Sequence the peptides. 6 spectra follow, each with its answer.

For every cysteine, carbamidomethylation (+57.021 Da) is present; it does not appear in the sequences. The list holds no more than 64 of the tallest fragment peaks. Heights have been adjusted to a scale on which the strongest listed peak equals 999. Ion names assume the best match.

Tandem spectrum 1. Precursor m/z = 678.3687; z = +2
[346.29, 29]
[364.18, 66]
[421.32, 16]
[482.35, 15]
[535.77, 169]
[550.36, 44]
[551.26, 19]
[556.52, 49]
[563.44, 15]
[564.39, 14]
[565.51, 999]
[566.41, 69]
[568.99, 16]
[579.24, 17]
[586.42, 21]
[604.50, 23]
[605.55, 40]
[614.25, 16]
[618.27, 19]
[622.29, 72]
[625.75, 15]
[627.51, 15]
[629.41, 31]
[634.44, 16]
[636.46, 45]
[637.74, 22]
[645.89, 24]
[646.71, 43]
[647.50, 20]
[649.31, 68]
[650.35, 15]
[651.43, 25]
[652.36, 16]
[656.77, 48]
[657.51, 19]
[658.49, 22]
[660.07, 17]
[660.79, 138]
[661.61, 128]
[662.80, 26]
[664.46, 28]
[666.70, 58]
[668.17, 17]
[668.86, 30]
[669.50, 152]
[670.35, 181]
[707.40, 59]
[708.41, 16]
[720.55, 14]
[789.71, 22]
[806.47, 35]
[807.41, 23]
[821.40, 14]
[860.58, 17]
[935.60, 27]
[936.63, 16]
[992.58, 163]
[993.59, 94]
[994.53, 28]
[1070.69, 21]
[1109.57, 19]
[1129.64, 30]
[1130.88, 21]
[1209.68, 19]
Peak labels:
y5	636.46
y6	707.40
y7	806.47
y8	935.60
y9	992.58
y10	1129.64
y10 2+	565.51
b3	364.18
b5	550.36
b6	649.31
b11	1209.68
b3-H2O	346.29
precursor-H2O 2+	669.50
precursor-NH3 2+	670.35
b5 13C	551.26
b6 13C	650.35
y6 13C	708.41
y7 13C	807.41
y8 13C	936.63
y9 13C	993.59
Hits: {"LLHGQ[Deamidated]VATTWTK": 0.99}
Neutral mass: 1354.723 Da

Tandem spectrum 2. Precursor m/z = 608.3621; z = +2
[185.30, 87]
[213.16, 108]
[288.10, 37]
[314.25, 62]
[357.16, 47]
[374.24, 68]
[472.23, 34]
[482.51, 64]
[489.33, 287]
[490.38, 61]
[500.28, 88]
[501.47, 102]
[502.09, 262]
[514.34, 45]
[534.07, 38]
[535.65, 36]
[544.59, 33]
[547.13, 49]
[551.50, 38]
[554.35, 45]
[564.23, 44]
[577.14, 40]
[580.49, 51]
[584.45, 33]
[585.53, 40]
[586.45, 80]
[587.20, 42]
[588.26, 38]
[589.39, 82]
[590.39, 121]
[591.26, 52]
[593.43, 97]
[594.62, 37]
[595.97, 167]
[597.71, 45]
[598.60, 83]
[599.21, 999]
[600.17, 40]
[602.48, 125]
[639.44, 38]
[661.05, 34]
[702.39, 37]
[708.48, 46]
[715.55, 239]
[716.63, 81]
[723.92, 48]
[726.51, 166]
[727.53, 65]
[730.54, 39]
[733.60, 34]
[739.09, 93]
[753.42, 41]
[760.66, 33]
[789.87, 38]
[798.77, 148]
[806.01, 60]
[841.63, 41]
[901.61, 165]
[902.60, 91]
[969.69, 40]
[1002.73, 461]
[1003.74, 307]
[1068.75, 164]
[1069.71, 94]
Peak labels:
y3	374.24
y4	489.33
y5	602.48
y6	715.55
y7	901.61
y8	1002.73
y8 2+	502.09
y9 2+	551.50
b2	213.16
b3	314.25
b4	500.28
b6	726.51
b7	841.63
b8	969.69
b9	1068.75
y5-H2O	584.45
b4-H2O	482.51
b6-H2O	708.48
a2	185.30
precursor-H2O 2+	599.21
y4 13C	490.38
y6 13C	716.63
b6 13C	727.53
y7 13C	902.60
y8 13C	1003.74
b9 13C	1069.71
Hits: {"IVTWLIDQVK as its M+1 isotope": 0.99}
Neutral mass: 1214.710 Da (M+1 peak)

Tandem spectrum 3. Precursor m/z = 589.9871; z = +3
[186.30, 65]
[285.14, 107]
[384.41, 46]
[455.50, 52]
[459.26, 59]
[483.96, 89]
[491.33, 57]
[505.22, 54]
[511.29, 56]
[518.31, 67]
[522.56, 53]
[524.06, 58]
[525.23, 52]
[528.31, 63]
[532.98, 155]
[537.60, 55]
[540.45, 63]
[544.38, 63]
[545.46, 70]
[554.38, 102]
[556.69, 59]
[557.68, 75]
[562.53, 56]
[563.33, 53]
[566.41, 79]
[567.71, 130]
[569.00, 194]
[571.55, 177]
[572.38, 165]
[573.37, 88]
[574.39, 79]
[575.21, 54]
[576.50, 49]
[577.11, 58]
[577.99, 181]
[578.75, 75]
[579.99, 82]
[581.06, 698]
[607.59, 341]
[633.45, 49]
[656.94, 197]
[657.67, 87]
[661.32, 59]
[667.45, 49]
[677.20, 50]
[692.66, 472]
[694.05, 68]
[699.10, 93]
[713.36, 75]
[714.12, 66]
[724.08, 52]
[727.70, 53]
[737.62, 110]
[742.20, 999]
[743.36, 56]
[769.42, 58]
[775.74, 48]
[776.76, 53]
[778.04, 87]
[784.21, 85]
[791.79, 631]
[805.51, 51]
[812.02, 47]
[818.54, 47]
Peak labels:
y5	661.32
y11 2+	607.59
y12 2+	656.94
y13 2+	692.66
y14 2+	742.20
y15 2+	791.79
b3	285.14
b6	554.38
b15 2+	737.62
Hits: {"GQVVAVPGSITPHTEFK as its M+1 isotope": 0.99}
Neutral mass: 1766.939 Da (M+1 peak)

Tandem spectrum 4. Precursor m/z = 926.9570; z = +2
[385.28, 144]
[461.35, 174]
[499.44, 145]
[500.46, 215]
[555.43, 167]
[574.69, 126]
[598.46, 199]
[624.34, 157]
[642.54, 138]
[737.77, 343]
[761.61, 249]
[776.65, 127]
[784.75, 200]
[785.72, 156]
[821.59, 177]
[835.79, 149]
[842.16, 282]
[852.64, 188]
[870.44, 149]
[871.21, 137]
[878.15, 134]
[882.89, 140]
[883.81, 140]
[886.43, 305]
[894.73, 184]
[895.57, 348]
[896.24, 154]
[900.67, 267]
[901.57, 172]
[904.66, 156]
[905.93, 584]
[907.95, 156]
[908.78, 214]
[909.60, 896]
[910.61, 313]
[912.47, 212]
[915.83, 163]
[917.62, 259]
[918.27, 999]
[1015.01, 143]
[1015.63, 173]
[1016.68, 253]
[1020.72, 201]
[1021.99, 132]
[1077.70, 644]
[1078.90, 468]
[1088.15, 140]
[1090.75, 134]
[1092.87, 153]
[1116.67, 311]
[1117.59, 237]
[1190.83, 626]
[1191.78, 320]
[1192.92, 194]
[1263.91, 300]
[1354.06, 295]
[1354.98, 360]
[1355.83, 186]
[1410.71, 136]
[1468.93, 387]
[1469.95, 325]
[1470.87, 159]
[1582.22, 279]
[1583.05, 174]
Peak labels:
y4	499.44
y5	598.46
y6	761.61
y9	1020.72
y10	1077.70
y11	1190.83
y13	1468.93
y14 2+	784.75
y15 2+	842.16
b5	500.46
b7	776.65
b4 or y3	385.28
precursor-H2O 2+	918.27
y10 13C	1078.90
y11 13C	1191.78
y13 13C	1469.95
Hits: {"IGN[Deamidated]VN[Deamidated]YLGSGDYVNIPR": 0.90}
Neutral mass: 1851.899 Da

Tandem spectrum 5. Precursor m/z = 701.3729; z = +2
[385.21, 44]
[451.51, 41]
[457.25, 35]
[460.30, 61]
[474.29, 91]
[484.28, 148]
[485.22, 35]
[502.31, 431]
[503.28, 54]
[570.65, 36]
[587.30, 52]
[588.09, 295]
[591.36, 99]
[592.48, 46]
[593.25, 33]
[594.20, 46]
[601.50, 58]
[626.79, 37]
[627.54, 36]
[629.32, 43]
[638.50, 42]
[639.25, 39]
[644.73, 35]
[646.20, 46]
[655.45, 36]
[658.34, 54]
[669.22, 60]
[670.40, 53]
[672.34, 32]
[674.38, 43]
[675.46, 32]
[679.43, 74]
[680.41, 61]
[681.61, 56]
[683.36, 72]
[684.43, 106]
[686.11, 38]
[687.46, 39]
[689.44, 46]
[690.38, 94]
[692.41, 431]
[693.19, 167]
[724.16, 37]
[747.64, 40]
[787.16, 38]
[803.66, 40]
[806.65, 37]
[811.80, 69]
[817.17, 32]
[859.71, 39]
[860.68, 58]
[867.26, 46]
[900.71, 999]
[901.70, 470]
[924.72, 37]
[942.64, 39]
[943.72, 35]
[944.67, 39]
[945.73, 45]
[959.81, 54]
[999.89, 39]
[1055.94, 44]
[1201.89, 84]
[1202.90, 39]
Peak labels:
y4	460.30
y5	591.36
y6	690.38
y7	803.66
y8	900.71
y11	1201.89
b5	502.31
b9	942.64
b4-H2O	385.21
b5-H2O	484.28
a5	474.29
a7	684.43
precursor-H2O 2+	692.41
b5 13C	503.28
y5 13C	592.48
y8 13C	901.70
y11 13C	1202.90
Hits: {"AESN[Deamidated]VPIVMLTAR": 0.95}
Neutral mass: 1400.731 Da

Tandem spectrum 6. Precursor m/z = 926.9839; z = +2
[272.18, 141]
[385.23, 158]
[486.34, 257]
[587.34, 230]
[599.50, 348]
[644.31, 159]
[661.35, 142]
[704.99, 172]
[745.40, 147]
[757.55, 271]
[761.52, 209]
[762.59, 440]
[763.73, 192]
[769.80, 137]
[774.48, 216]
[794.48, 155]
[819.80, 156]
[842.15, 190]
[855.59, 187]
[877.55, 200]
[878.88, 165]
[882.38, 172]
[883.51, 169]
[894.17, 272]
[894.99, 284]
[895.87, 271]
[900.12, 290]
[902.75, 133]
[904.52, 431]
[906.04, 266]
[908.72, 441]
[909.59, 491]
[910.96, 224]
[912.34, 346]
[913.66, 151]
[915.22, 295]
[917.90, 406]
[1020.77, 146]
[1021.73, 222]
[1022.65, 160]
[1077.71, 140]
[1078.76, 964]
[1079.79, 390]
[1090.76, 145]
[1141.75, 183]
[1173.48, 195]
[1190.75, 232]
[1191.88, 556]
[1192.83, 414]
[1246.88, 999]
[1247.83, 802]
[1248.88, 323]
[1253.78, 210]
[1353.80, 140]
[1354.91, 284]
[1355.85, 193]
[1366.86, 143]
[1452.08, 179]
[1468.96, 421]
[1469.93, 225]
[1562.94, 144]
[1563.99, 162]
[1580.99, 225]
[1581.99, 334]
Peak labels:
y5	599.50
y6	762.59
y7	877.55
y9	1021.73
y10	1078.76
y11	1191.88
y12	1354.91
y13	1468.96
b7	774.48
b11	1090.76
b12	1253.78
b15	1580.99
b7-NH3	757.55
b15-H2O	1562.94
b15-NH3	1563.99
precursor-H2O 2+	917.90
y6 13C	763.73
y9 13C	1022.65
y10 13C	1079.79
y11 13C	1192.83
y12 13C	1355.85
y13 13C	1469.93
Hits: {"IGNVNYLGSGDYVN[Deamidated]IPR as its M+1 isotope": 0.90}
Neutral mass: 1851.953 Da (M+1 peak)

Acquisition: Proteins were proteolysed with trypsin. Fragment masses are of low resolution, good to about 0.5 m/z.